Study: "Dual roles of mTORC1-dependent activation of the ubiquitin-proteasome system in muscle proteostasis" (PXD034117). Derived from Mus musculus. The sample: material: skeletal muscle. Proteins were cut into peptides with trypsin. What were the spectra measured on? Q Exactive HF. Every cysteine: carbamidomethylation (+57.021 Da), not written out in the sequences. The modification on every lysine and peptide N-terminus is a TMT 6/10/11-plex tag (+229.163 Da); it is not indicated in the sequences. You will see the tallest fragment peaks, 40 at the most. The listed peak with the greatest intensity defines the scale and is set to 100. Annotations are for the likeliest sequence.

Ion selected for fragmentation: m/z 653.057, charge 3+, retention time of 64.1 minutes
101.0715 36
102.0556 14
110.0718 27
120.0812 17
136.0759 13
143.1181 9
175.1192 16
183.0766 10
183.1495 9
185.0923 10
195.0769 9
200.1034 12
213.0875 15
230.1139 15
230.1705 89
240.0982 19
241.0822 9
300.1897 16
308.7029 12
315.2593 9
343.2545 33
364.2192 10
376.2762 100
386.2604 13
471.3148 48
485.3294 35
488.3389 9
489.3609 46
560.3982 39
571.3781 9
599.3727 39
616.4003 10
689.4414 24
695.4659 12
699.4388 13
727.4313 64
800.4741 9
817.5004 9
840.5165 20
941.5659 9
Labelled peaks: y1 (376.28), y2 (489.36), y3 (560.40), y4 (689.44), y5 (817.50), b1 (343.25), b2 (471.31), b3 (599.37), b4 (727.43), b5 (840.52), b6 (941.57), y5-NH3 (800.47), a1 (315.26), a3 (571.38), a4 (699.44), int QA (200.10), int TQ (230.11), Q immonium (101.07), E immonium (102.06), whole tag (230.17)
Possible peptides:
1) LQQQLTQAQEALK (0.99)
Modified residues: only the fixed ones
Formula: C80[13C]8H151N21[15N]2O26
Share of listed intensity explained: 69%
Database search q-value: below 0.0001
Measured neutral mass: 1956.149 Da